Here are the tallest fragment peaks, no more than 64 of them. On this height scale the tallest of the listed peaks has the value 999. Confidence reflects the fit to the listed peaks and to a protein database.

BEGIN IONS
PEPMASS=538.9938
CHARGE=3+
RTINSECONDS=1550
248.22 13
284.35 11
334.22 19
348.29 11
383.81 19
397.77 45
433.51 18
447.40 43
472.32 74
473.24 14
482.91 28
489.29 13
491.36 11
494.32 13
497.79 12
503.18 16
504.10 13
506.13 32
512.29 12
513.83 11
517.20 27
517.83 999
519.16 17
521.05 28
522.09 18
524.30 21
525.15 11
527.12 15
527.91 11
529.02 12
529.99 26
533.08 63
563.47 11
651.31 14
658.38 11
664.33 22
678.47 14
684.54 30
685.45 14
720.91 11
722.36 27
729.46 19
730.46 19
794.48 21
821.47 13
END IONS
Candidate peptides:
- [+229.1629]-RPIVVVADTM[+15.9949]LR: 99%
Modified residues: a TMT 6/10/11-plex tag on the N-terminus and oxidation on M10
Theoretical neutral mass: 1613.9490 Da
Bond coverage: 4 of 11
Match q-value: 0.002
Measured neutral mass: 1613.960 Da
Residues the ladder does not order: R1-V5, D8-M10, L11-R12
Fragment assignments:
397.77,b5 2+
447.40,b6 2+
482.91,b7 2+
533.08,parent-H2O 3+
664.33,b10 2+
722.36,y6
794.48,b5

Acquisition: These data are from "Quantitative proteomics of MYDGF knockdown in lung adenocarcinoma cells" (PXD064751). This one is from Homo sapiens. Proteins were cut into peptides with trypsin. How were the spectra acquired? On Orbitrap Fusion Lumos, using CID. Low-resolution MS/MS; allow 0.5 m/z on fragment masses.